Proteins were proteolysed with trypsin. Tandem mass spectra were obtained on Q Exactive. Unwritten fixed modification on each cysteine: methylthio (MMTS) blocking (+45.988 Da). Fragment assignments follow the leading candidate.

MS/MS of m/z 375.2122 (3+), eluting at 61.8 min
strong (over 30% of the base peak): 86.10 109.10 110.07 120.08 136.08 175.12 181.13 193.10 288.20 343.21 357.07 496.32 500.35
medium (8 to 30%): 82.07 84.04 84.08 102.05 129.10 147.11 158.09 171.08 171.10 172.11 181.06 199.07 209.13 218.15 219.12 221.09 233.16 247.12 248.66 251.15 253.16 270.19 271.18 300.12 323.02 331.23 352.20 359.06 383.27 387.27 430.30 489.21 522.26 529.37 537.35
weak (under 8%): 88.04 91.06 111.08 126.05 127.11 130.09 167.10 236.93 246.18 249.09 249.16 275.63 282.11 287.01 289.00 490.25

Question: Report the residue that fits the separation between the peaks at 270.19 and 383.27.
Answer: The gap amounts to 113.08; the matching residue is leucine or isoleucine (L/I) at residue mass 113.08.

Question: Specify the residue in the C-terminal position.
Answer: Residue: arginine (R).

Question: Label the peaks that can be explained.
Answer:
- imm. E-H2O, 84.04
- imm. L/I, 86.10
- imm. D, 88.04
- imm. E, 102.05
- y1-NH3+, 158.09
- y3++, 172.11
- y1+, 175.12
- b2-NH3+, 253.16
- b2+, 270.19
- y3+, 343.21
- b3+, 383.27
- b5+, 537.35

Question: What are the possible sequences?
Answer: LRIPGEDPAR
Chance of being right: 99%

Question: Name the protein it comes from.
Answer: Histone acetyltransferase RTT109 (RTT109, Q07794), residues 242 to 251.

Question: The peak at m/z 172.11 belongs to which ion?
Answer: The ion at m/z 172.11 is y3++, corresponding to the last 3 residues (PAR), charge 2+.

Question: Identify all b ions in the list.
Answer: b2, b3 and b5.